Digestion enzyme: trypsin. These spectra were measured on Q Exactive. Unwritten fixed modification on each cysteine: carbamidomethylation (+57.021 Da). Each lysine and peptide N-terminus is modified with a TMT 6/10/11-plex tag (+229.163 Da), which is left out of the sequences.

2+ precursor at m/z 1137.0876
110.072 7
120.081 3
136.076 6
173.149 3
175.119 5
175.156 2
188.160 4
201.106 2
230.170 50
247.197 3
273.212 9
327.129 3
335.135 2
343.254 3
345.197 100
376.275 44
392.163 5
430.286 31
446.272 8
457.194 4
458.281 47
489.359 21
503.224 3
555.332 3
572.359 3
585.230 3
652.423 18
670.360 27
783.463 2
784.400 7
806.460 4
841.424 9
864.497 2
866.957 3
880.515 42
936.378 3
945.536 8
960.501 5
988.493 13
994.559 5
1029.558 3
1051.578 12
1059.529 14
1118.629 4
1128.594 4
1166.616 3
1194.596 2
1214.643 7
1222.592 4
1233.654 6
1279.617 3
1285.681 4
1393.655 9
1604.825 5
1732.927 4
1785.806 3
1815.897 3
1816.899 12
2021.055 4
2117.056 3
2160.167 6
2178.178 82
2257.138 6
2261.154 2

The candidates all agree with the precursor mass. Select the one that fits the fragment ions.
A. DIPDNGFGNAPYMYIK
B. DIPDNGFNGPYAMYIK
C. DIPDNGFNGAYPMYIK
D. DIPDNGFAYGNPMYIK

DIPDNGFAYGNPMYIK (D). Matched fragment ions of the b and y series: 13 for A, 13 for B, 15 for C and 21 for D.

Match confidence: very strong, 99%
Assigned peaks: 376.275: y1; 489.359: y2; 652.423: y3; 783.463: y4; 880.515: y5; 994.559: y6; 1051.578: y7; 1214.643: y8; 1285.681: y9; 1815.897: y14; 345.197: b1; 458.281: b2; 555.332: b3; 670.360: b4; 784.400: b5; 841.424: b6; 988.493: b7; 1059.529: b8; 1222.592: b9; 1279.617: b10; 1393.655: b11; 430.286: a2; 960.501: a7; 1194.596: a9; 327.129: internal PDN; 335.135: internal YGN; 392.163: internal PMY; 120.081: Imm-F; 136.076: Imm-Y; 230.170: cleaved tag